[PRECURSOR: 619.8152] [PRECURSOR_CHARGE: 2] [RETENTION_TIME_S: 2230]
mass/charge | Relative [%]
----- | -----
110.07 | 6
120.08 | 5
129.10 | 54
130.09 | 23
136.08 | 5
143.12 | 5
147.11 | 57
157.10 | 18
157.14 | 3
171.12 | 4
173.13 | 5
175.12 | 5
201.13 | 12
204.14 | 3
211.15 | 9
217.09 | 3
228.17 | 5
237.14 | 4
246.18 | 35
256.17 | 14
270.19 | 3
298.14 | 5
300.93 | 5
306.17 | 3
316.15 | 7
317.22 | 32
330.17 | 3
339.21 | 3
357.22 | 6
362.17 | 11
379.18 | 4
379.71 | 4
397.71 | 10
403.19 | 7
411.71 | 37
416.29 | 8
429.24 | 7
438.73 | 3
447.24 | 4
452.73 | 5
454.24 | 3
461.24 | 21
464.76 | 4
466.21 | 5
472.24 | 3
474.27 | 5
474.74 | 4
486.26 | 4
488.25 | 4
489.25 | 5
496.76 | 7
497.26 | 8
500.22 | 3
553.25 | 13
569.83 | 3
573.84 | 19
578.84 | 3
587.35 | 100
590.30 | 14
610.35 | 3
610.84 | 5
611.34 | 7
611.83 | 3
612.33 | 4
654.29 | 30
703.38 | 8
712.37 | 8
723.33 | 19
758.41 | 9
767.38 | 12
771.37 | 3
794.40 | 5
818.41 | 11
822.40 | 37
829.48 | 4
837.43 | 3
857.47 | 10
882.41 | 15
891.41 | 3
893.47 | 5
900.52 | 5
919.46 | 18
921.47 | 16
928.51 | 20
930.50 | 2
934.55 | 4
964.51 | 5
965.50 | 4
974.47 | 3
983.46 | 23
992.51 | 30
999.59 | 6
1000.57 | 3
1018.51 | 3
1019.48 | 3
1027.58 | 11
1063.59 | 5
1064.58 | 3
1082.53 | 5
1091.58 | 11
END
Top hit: GVVTDITSSGM(ox)R
Chance of being right: 0.99
PTMs: oxidation on M11; Elemental formula: C49H87N15O20S; Precursor error: +15.0 ppm; Backbone bonds with an ion: 9 of 11; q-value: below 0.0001; Observed mass: 1237.616 Da; Order not fixed by the main ion series: G1-V2, G10-M11
Peak identities: 175.12 -> y1, 379.18 -> y3, 466.21 -> y4, 553.25 -> y5, 654.29 -> y6, 767.38 -> y7, 882.41 -> y8, 983.46 -> y9, 1082.53 -> y10, 157.10 -> b2, 256.17 -> b3, 357.22 -> b4, 472.24 -> b5, 489.25 -> y5-CH4SO, 590.30 -> y6-CH4SO, 703.38 -> y7-CH4SO, 818.41 -> y8-CH4SO, 919.46 -> y9-CH4SO, 339.21 -> b4-H2O, 454.24 -> b5-H2O, 129.10 -> a2, 228.17 -> a3, 298.14 -> internal-VTD-H2O, 316.15 -> internal-VTD, 330.17 -> internal-TDI, 429.24 -> internal-VTDI
Likely co-fragmented peptide: M(ox)RGTFNVVAVK (2+, m/z 619.35): 147.11 -> y1, 246.18 -> y2, 317.22 -> y3, 416.29 -> y4, 723.33 -> b6, 822.40 -> b7, 921.47 -> b8, 934.55 -> y9, 992.51 -> b9, 1091.58 -> b10

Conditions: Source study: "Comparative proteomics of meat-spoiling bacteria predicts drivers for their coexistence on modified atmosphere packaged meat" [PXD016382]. Recorded for this sample: material: bacterial cells; medium: meat simulation medium; time: exponential growth phase. Enzymatic digestion was performed using trypsin. The spectra come from Q Exactive HF-X, and fragmentation was by HCD.